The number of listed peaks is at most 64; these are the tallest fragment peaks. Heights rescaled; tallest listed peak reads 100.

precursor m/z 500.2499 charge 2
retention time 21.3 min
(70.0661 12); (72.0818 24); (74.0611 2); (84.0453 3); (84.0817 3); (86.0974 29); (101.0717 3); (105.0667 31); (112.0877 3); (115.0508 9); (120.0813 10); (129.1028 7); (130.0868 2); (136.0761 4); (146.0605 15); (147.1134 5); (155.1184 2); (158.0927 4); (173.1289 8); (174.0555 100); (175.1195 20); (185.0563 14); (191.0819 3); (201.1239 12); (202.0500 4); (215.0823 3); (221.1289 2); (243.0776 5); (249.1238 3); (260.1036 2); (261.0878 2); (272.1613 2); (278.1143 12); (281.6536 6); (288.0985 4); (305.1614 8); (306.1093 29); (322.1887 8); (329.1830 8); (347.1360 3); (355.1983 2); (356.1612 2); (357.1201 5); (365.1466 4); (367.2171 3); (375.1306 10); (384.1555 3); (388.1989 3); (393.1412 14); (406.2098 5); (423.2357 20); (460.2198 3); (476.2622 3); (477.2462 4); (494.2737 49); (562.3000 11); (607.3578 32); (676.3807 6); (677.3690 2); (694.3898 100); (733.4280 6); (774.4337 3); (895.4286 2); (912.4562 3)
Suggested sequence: SW[Dioxidation]SLATFR
Reliability: good
Elemental formula: C45H66N12O14; Calculated mass: 998.4821 Da; Mass error: +3.1 ppm; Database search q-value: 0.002; Source protein: Plectin (PLEC, Q15149); Location: 1045-1052; Observed mass: 998.485 Da; Order not shown by the fragments: none
Identified fragments:
175.1195  y1+
322.1887  y2+
423.2357  y3+
494.2737  y4+
607.3578  y5+
694.3898  y6+
912.4562  y7+
306.1093  b2+
393.1412  b3+
158.0927  y1-NH3+
305.1614  y2-NH3+
406.2098  y3-NH3+
476.2622  y4-H2O+
477.2462  y4-NH3+
676.3807  y6-H2O+
677.3690  y6-NH3+
895.4286  y7-NH3+
288.0985  b2-H2O+
375.1306  b3-H2O+
278.1143  a2+
365.1466  a3+
173.1289  int SL-CO
201.1239  int SL
221.1289  int TF-CO
249.1238  int TF
272.1613  int SLA
74.0611  imm. T
86.0974  imm. L/I
112.0877  imm. R-NH3
120.0813  imm. F

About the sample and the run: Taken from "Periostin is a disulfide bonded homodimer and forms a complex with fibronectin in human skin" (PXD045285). The sample was taken from Homo sapiens. Sample details: material: skin; fraction: upper gel band. Proteolysis was carried out with trypsin. Which instrument and fragmentation? Orbitrap Eclipse and HCD.